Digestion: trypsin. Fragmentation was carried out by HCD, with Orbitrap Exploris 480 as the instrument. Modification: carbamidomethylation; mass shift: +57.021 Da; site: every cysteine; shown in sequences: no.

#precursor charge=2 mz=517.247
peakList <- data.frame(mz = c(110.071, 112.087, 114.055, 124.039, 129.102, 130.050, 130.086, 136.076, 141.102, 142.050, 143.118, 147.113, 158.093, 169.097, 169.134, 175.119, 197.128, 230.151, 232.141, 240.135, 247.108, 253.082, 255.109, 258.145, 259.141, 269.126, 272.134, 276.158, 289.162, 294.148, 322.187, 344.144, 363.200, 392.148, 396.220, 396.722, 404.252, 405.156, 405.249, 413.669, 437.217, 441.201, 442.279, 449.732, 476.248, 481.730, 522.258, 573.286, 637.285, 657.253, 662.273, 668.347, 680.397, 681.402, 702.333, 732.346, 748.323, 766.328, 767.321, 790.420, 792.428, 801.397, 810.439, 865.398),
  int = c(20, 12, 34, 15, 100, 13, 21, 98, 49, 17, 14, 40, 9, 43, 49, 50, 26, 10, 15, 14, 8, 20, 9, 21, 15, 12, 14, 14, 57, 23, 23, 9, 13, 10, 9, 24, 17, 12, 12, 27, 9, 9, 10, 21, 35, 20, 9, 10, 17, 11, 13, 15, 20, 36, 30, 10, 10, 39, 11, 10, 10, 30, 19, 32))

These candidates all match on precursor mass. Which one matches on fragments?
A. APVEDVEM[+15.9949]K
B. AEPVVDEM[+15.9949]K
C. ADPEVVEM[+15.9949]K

Option A.

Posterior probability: 99%
Identified fragments:
* 129.102 = y1-H2O
* 130.086 = y1-NH3
* 141.102 = a2
* 147.113 = y1
* 169.097 = b2
* 230.151 = y2-CH4SO
* 294.148 = y2
* 344.144 = internal VED
* 441.201 = internal PVED
* 449.732 = y8-CH4SO++
* 481.730 = y8++
* 522.258 = y4
* 573.286 = y5-CH4SO
* 637.285 = y5
* 702.333 = y6-CH4SO
* 748.323 = y6-H2O
* 766.328 = y6
* 801.397 = y7-CH4SO
* 865.398 = y7